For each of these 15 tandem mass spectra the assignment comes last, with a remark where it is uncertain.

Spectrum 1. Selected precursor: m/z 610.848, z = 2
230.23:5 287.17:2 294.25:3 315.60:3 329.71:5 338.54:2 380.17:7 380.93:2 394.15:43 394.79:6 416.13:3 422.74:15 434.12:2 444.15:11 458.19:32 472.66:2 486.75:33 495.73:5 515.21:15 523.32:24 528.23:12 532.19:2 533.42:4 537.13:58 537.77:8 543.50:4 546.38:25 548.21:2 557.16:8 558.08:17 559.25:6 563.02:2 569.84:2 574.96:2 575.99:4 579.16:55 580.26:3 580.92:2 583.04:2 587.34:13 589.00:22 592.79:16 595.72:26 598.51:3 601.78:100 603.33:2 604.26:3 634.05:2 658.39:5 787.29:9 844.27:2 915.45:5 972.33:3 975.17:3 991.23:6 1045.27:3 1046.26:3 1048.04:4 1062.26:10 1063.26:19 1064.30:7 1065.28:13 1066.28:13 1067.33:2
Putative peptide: no reliable match

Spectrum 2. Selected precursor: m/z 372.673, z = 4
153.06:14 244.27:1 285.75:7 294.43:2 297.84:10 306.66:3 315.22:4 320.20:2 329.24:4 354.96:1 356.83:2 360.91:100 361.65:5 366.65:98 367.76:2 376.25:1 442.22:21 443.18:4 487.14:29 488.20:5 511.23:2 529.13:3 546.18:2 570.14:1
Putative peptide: none found

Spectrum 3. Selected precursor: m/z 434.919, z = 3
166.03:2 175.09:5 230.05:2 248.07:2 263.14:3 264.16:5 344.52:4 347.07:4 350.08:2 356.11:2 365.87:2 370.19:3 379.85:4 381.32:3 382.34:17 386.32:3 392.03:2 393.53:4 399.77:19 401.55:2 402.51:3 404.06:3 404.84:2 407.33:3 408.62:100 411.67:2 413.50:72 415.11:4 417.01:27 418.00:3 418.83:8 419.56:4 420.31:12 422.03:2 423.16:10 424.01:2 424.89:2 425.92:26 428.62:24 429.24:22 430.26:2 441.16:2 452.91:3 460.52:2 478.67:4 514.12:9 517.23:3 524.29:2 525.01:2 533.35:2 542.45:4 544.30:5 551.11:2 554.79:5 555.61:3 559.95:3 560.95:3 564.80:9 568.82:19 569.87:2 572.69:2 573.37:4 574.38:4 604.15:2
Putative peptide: (+229.16)-RQANSGLATR, probability 0.60
Ions assigned: 175.09: y1; 347.07: y3; 413.50: b6-H2O 2+ or b6-NH3 2+; 429.24: precursor-H2O 3+; 514.12: b2 or b8 2+; 517.23: y5; 564.80: b9 2+; 604.15: y6

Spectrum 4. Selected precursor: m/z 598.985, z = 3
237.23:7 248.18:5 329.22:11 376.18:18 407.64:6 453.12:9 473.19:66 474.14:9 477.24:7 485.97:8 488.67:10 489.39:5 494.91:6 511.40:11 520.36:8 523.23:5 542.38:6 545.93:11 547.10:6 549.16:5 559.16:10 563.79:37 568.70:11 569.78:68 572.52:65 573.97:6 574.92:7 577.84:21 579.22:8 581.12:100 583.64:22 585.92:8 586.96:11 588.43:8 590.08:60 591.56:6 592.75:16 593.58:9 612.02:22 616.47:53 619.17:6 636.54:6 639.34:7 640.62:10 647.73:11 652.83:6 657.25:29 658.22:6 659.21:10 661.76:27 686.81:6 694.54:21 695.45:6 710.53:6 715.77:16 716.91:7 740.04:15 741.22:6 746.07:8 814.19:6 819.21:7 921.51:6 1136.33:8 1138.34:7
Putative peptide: unidentified

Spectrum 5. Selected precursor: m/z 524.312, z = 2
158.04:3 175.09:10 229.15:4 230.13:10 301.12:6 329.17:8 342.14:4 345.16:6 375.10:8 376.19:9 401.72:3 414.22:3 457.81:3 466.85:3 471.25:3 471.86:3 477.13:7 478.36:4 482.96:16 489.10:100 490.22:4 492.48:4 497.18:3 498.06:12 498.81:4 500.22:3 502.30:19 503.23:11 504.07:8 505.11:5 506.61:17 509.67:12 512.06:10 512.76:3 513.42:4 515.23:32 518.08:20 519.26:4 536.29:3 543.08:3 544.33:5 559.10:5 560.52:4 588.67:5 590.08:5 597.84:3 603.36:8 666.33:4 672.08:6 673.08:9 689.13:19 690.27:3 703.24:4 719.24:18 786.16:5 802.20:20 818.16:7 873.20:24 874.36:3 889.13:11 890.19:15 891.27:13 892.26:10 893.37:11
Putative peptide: no reliable match

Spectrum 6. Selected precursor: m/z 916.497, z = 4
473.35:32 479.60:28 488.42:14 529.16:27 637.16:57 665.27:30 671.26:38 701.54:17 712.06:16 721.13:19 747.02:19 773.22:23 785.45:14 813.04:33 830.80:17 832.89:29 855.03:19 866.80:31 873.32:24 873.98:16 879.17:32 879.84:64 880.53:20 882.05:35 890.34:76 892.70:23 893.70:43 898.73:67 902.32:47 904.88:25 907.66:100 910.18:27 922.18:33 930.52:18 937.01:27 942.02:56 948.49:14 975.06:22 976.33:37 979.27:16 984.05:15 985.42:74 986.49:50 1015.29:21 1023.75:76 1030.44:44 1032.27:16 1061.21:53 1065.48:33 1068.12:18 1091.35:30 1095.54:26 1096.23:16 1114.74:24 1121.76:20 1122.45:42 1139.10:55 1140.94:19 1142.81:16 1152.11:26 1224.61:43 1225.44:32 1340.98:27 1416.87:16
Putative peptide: unknown

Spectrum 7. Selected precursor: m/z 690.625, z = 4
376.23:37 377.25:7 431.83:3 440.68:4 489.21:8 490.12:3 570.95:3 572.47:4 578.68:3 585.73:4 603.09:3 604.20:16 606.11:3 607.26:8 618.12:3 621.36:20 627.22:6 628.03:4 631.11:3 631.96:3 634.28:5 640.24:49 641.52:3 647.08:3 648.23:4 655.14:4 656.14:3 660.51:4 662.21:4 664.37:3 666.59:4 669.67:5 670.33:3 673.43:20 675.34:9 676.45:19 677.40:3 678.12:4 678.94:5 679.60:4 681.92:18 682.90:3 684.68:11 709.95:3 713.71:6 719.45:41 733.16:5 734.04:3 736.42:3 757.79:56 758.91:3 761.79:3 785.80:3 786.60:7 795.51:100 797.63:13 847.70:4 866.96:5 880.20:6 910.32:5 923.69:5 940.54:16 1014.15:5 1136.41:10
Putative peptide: not identified

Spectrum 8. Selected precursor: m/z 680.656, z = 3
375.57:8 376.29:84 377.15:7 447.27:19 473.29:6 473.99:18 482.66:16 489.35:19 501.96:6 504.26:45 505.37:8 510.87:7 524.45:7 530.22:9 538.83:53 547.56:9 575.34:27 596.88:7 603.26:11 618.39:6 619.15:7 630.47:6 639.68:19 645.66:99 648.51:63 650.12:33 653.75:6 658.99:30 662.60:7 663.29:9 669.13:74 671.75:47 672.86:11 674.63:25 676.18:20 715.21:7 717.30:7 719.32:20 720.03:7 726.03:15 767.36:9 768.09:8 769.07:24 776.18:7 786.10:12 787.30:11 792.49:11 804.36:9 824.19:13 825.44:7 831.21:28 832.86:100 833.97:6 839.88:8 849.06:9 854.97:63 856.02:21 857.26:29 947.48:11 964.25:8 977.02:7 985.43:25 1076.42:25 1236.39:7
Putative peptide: (+229.16)-EGC(+57.02)GDDNVC(+57.02)NSNLK(+229.16), probability 0.90
Backbone bonds with an ion: 6 of 13 | Order taken from the database: E1-V8
Ions assigned: 376.29: y1; 377.15: y1 iso1; 489.35: y2 or b7 2+; 538.83: b8 2+; 603.26: y3; 676.18: b10 2+; 719.32: b11 2+; 767.36: b12-H2O 2+; 776.18: b12 2+; 804.36: y5; 832.86: b13 2+; 947.48: y6-NH3; 964.25: y6; 1076.42: b8; 1236.39: b9

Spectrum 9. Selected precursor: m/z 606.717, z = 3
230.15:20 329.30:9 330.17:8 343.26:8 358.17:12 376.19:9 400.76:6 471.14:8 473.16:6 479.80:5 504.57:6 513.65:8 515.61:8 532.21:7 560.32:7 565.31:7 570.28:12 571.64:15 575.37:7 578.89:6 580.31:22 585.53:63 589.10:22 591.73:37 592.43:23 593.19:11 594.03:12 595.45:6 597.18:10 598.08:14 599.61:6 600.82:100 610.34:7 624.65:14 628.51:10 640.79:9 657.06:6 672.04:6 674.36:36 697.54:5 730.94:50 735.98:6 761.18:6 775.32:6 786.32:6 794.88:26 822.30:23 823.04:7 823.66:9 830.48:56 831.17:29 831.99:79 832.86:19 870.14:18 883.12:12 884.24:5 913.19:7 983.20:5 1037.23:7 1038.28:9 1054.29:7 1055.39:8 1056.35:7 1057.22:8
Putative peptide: none found

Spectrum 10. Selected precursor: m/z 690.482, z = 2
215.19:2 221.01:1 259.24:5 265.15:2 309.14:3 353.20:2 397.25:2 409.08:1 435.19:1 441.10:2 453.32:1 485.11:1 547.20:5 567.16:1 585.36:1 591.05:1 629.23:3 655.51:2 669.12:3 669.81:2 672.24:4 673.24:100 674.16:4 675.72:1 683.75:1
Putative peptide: unidentified

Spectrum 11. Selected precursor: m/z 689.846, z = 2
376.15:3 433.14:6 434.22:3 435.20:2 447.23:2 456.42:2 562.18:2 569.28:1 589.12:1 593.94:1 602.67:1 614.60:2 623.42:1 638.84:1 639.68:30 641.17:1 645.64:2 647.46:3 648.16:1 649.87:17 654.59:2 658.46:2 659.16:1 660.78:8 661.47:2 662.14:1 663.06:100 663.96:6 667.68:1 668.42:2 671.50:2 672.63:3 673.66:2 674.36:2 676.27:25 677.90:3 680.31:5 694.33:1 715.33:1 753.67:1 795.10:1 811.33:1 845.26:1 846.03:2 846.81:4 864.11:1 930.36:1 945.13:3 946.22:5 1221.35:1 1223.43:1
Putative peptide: no confident match

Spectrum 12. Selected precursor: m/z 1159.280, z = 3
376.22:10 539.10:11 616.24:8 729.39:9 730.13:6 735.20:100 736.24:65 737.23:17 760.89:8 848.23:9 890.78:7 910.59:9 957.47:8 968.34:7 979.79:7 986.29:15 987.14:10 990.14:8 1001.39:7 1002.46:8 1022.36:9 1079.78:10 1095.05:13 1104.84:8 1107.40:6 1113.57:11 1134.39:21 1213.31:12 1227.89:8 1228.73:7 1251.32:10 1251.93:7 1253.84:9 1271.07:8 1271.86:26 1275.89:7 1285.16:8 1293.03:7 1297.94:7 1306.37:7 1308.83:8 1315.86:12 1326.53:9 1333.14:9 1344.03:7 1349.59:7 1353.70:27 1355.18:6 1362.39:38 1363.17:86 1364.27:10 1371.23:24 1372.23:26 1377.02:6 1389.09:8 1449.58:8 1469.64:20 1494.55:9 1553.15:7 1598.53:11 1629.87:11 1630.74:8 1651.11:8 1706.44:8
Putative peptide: (+229.16)-SSVLLGSISGGTDIISC(+57.02)FMGQNSSIPVYK(+229.16), probability 0.90
Backbone bonds with an ion: 11 of 28 | Order taken from the database: S1-L4, G6-I8, S9-T12, D13-I15, S16-N22, P26-V27
Ions assigned: 376.22: y1; 539.10: y2; 616.24: b4; 729.39: b5; 735.20: y4; 848.23: y5; 968.34: b8-H2O; 986.29: b8; 987.14: b8 iso1; 1022.36: y7; 1095.05: y17 2+; 1227.89: b22 2+; 1271.07: b23 2+; 1293.03: y22-H2O 2+; 1362.39: b25-H2O 2+; 1371.23: b25 2+; 1469.64: b27 2+; 1629.87: b15; 1630.74: b15 iso1

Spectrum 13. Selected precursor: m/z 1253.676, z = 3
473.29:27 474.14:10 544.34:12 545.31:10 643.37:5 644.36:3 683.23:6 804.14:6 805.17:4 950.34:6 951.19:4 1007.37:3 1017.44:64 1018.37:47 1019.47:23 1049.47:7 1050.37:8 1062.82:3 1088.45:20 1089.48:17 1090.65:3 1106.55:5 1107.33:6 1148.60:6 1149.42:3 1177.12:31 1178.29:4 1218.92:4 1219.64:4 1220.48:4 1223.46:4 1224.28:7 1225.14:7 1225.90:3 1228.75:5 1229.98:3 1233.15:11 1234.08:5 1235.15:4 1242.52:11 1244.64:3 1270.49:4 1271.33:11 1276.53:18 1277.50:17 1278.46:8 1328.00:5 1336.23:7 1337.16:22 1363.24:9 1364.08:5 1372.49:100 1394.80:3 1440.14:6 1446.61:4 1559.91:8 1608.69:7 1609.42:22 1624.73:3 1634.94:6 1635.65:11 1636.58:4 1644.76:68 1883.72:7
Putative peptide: unidentified

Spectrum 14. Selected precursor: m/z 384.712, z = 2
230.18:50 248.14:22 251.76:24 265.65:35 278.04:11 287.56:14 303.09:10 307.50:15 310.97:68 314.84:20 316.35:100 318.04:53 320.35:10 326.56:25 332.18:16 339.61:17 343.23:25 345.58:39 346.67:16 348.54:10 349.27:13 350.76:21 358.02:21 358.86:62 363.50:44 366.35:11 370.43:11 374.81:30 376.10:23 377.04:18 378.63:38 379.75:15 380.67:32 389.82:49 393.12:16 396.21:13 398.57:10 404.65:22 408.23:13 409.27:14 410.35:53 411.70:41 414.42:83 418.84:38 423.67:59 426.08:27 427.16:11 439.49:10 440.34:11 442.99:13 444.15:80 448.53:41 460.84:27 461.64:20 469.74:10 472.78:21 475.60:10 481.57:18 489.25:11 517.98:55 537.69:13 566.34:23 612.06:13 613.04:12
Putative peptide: unknown

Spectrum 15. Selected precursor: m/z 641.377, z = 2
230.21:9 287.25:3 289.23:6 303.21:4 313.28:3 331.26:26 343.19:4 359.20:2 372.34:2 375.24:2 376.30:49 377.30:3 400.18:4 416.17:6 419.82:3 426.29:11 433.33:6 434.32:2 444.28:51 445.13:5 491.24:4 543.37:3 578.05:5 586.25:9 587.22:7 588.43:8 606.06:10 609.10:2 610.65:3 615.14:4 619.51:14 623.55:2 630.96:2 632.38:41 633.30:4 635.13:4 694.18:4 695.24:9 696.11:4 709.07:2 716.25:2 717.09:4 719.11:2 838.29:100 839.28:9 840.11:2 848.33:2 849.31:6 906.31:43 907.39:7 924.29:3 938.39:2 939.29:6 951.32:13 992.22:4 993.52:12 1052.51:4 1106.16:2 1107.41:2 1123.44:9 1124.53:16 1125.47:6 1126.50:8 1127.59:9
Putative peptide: (+229.16)-TIPYSDK(+229.16), probability 0.55
Ions assigned: 303.21: a1; 331.26: b1; 359.20: y1-NH3; 376.30: y1; 377.30: y1 iso1; 416.17: a2; 419.82: y5 2+; 426.29: b2-H2O; 444.28: b2; 445.13: b2 iso1; 491.24: y2; 632.38: precursor-H2O 2+; 838.29: y5; 839.28: y5 iso1; 906.31: b6; 907.39: b6 iso1; 951.32: y6

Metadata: Sample: Mus musculus. Digestion protease: trypsin. MS2 fragmentation method: CID. Fragments were measured at unit resolution, so match them within 0.5 m/z.